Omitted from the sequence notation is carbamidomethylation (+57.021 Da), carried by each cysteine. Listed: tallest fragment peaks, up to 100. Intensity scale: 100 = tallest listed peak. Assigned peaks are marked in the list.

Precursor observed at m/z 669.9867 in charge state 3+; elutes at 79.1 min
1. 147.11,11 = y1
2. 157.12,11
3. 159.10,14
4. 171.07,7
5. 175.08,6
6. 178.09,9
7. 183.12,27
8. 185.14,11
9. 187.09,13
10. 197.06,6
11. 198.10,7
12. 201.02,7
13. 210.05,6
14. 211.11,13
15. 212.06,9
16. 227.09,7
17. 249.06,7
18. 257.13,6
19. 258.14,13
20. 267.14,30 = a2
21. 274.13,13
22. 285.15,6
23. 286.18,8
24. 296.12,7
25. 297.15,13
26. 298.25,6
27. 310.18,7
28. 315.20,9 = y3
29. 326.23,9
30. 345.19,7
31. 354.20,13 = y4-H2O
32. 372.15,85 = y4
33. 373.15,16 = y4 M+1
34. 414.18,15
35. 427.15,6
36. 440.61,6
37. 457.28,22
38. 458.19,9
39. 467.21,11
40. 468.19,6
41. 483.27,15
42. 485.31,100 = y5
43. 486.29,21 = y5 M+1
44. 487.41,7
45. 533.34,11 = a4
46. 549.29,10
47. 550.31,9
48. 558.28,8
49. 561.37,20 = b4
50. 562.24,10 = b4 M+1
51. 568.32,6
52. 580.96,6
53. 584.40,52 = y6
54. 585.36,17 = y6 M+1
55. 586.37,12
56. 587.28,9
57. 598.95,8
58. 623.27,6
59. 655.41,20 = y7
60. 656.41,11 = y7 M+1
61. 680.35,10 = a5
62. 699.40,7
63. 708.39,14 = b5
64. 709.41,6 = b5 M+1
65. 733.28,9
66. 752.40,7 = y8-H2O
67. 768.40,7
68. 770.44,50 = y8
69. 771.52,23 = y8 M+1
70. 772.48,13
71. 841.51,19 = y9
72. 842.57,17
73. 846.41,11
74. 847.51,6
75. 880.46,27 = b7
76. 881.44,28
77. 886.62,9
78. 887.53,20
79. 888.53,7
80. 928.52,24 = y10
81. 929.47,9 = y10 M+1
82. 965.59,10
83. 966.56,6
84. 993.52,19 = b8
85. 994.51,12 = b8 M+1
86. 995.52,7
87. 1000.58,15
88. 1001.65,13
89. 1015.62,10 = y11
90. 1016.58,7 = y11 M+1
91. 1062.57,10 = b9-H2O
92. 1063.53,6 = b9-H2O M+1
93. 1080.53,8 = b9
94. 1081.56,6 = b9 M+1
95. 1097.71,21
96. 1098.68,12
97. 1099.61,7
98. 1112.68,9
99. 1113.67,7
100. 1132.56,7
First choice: FFEHFGDLSSADAVLGN[Ammonia-loss]AK
Probability correct: 0.60
Precursor neutral mass: 2006.938 Da

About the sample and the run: The digesting enzyme was trypsin. Fragmented by HCD. Expect fragment mass errors of up to 0.5 m/z.